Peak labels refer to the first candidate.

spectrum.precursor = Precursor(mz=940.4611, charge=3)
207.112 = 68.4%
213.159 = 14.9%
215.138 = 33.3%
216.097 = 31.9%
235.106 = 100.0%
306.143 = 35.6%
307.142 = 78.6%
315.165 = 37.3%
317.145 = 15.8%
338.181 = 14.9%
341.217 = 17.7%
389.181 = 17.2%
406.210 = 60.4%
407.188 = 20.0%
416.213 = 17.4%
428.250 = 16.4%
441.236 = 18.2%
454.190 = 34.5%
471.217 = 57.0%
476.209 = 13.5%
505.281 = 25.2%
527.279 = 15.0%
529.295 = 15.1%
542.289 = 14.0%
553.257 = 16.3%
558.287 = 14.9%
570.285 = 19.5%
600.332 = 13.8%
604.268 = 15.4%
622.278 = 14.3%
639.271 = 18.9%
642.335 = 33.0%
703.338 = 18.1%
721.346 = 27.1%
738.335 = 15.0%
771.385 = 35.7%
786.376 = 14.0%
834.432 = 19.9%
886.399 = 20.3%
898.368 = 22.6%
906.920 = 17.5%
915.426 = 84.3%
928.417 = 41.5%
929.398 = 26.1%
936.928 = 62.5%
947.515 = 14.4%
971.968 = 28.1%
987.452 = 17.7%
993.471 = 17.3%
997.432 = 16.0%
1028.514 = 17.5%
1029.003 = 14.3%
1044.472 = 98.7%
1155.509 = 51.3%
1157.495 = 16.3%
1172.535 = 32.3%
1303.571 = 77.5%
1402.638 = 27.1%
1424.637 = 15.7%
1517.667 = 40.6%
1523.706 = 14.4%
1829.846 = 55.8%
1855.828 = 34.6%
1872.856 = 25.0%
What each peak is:
ion	m/z
a2	207.112
internal ASG	216.097
b2	235.106
y17-NH3 2+	928.417
y17 2+	936.928
y10-NH3	1028.514
y20 2+	1044.472
b18-NH3	1855.828
b18	1872.856
Best match: FSGLPLNASGSDSDLYFTQGDNRIGGK as its M+3 isotope
ID confidence: tentative, 40%
Other candidates: YAVSEAAAHKYGIDWASGRGVGHPYR as its M+1 isotope - speculative, 20%
The evidence is split between these peptides.

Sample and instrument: The material is from Homo sapiens. Experimental condition: material: saliva. Peptides were produced with trypsin as the protease. Acquired on Q Exactive with HCD.